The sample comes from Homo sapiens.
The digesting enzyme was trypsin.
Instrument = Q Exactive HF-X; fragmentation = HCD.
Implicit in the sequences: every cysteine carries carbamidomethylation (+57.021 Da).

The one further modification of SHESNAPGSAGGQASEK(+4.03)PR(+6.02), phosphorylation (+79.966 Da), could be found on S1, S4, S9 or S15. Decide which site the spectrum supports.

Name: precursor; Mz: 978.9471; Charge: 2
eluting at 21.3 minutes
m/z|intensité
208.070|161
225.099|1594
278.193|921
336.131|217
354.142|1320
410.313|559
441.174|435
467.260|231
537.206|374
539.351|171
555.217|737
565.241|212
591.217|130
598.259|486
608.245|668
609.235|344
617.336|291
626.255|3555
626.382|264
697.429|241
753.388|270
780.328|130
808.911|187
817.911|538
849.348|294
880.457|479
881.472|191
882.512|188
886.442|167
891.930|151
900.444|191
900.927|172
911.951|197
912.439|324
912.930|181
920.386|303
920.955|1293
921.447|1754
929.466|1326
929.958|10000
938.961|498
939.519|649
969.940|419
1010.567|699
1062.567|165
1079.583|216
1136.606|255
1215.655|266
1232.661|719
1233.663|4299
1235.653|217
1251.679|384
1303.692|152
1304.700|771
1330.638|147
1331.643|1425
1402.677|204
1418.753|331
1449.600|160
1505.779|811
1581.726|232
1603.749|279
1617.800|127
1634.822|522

Ion evidence (b5 at 555.217, b6 at 626.255 and y13 at 1331.643) fits S9, not S4. Putting the modification on S9 matches y5 at 626.382, y9 at 939.519 and y10 at 1010.567; putting it on S15 does not. A fit to b2 at 225.099, b6 at 626.255 and y13 at 1331.643 is obtained with S9 and not with S1. Site: S9. Peptide: SHESNAPGS(+79.97)AGGQASEK(+4.03)PR(+6.02).

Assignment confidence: 0.99
Peak assignments: 225.099 (b2), 278.193 (y2), 336.131 (b3-H2O), 354.142 (b3), 410.313 (y3), 441.174 (b4), 537.206 (b5-H2O), 539.351 (y4), 555.217 (b5), 598.259 (a6), 608.245 (b6-H2O), 609.235 (b6-NH3), 617.336 (y13-H3PO4 2+), 626.255 (b6), 626.382 (y5), 697.429 (y6), 753.388 (y16-H3PO4 2+), 780.328 (b8), 817.911 (y17-H3PO4 2+), 849.348 (b9-H3PO4), 882.512 (y8), 886.442 (y18-H3PO4 2+), 920.386 (b10-H3PO4), 929.958 (precursor-H3PO4 2+), 939.519 (y9), 969.940 (precursor-H2O 2+), 1010.567 (y10), 1079.583 (y11-H3PO4), 1136.606 (y12-H3PO4), 1233.663 (y13-H3PO4), 1304.700 (y14-H3PO4), 1331.643 (y13), 1402.677 (y14), 1418.753 (y15-H3PO4), 1449.600 (b16-H3PO4), 1505.779 (y16-H3PO4), 1581.726 (b17-H3PO4), 1603.749 (y16), 1634.822 (y17-H3PO4)